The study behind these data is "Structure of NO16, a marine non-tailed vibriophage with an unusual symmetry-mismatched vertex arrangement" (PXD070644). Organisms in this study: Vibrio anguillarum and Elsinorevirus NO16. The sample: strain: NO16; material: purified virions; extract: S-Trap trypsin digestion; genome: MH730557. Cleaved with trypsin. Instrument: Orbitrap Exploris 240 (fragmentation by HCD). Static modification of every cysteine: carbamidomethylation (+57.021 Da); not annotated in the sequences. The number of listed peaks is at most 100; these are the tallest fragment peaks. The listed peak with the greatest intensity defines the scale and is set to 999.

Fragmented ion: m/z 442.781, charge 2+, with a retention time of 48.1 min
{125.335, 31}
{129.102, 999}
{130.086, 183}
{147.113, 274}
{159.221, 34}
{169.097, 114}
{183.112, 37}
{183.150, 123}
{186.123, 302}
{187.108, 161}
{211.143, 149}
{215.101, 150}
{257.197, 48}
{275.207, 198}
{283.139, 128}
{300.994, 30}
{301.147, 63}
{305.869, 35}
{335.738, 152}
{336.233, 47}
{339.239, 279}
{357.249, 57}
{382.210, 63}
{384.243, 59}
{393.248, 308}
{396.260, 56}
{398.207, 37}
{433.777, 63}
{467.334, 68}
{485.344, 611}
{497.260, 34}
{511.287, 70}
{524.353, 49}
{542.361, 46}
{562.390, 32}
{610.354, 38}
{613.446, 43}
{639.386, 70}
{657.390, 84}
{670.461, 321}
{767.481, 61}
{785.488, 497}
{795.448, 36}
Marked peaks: 129.102: y1-H2O, 485.344: y4, 785.488: y7, 670.461: y6, 393.248: y7++, 186.123: int GK, 339.239: int KPI, 147.113: y1, 275.207: y2, 130.086: y1-NH3, 187.108: a2, 335.738: y6++, 215.101: b2, 211.143: int PI, 183.150: int PI-CO, 467.334: y4-H2O, 433.777: precursor-H2O++, 382.210: b4-H2O, 767.481: y7-H2O, 384.243: y7-H2O++, 396.260: int GKPI, 257.197: y2-H2O, 613.446: y5, 610.354: b6, 398.207: int DGKP
Shortlist:
#1 VDGKPIKK [very high]
Modified residues: none
Chemical formula: C40H73N11O11
Matched intensity: 84%
Bonds covered: 6 of 7
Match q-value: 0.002
Peptide ends: one end was not made by the enzyme